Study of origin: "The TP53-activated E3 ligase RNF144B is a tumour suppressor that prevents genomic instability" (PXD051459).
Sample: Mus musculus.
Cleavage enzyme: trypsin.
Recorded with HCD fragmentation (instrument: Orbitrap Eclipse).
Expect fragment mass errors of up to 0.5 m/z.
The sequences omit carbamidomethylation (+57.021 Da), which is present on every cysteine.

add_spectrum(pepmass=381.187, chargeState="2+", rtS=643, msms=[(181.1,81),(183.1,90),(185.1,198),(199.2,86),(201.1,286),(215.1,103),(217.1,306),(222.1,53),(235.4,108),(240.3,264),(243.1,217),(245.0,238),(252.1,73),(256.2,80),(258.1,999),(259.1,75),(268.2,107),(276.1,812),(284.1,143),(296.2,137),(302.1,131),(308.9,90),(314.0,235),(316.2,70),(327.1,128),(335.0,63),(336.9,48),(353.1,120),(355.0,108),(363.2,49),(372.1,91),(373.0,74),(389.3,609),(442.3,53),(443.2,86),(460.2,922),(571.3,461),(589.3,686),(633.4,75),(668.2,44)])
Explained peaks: 276.1: y2 +EK, 389.3: y3 +L, 460.2: y4 +A, 589.3: y5 +E, 302.1: b3 +GDE, 258.1: y2-H2O, 442.3: y4-H2O, 284.1: b3-H2O, 372.1: p-H2O²⁺
Rank 1: GDEALEK (50%) or GDEAIEK (50%)
Neutral mass: 760.359 Da